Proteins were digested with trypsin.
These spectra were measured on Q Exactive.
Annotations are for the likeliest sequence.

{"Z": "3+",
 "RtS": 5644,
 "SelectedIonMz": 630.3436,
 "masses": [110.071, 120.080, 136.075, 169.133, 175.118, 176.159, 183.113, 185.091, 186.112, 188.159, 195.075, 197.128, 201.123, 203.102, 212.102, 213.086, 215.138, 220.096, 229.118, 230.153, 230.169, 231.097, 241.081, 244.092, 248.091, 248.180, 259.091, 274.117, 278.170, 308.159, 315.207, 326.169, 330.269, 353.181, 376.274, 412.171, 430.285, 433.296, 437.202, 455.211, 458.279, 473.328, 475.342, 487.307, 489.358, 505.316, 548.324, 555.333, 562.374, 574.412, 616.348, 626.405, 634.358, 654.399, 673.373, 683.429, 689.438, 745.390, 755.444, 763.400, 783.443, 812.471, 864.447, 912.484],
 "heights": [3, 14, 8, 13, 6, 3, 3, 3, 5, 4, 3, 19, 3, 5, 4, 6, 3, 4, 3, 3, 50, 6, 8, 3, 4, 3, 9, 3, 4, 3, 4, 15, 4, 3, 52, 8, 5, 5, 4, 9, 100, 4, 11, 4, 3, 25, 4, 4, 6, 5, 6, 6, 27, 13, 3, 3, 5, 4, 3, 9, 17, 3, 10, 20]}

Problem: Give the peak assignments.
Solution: y1 +K[+229.1629] = 376.27; y2 +E = 505.32; y3 +E = 634.36; y4 +E = 763.40; y5 +T = 864.45; b1 +[+229.1629]-K[+100.0160] = 458.28; b2 +P = 555.33; b2^2 = 278.17; b3 +V = 654.40; b4 +E = 783.44; b5 +E = 912.48; y2-H2O = 487.31; y3-H2O = 616.35; y4-H2O = 745.39; a1 = 430.29; a3 = 626.41; a4 = 755.44; PV-CO internal = 169.13; PV internal = 197.13; VE-CO internal = 201.12; TE-CO internal = 203.10; TE-H2O internal = 213.09; LT internal = 215.14; VE internal = 229.12; TE internal = 231.10; EE-H2O internal = 241.08; EE internal = 259.09; PVE-H2O internal = 308.16; PVE internal = 326.17; PVEE internal = 455.21; tag ion = 230.17

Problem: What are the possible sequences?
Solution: [+229.1629]-K[+100.0160]PVEELTEEEK[+229.1629] (highly likely, 90%)

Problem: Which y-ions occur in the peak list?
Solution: y1, y2, y3, y4 and y5.

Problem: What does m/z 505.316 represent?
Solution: m/z 505.316 is y2: the last 2 residues (EK), charge 1+.

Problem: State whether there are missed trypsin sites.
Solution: No site was missed.